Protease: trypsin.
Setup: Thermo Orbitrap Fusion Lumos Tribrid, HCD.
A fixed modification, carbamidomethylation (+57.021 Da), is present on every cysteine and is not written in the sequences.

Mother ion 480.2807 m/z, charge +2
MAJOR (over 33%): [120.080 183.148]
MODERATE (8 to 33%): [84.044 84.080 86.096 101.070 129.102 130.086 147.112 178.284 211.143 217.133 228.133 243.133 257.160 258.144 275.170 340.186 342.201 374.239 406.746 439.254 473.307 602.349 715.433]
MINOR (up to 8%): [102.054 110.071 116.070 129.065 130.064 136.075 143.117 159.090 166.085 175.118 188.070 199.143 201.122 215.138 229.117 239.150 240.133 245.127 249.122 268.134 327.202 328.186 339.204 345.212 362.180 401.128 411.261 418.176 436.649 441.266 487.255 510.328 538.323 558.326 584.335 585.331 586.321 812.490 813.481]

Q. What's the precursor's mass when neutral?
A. The value is 958.547 Da, the product of (m/z − 1.00728) and 2.

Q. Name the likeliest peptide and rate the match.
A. FPLEVVQK
Probability: 99%
Next best: none

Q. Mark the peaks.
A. 147.112 = y1, 275.170 = y2, 374.239 = y3, 473.307 = y4, 602.349 = y5, 715.433 = y6, 812.490 = y7, 406.746 = y7^2, 245.127 = b2, 487.255 = b4, 586.321 = b5, 129.102 = y1-18, 130.086 = y1-17, 257.160 = y2-18, 258.144 = y2-17, 584.335 = y5-18, 217.133 = a2, 558.326 = a5, 183.148 = int(PL-28), 199.143 = int(VV), 201.122 = int(EV-28), 211.143 = int(PL), 215.138 = int(LE-28), 228.133 = int(VQ), 229.117 = int(EV), 243.133 = int(LE), 327.202 = int(VVQ), 328.186 = int(EVV), 340.186 = int(PLE), 342.201 = int(LEV), 439.254 = int(PLEV), 441.266 = int(LEVV), 538.323 = int(PLEVV), 84.044 = imm E-18, 84.080 = imm K-17, 86.096 = imm L/I, 101.070 = imm Q, 102.054 = imm E, 120.080 = imm F

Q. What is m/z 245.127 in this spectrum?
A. The ion b2 gives the peak at m/z 245.127; it corresponds to the first 2 residues (FP), charge 1+.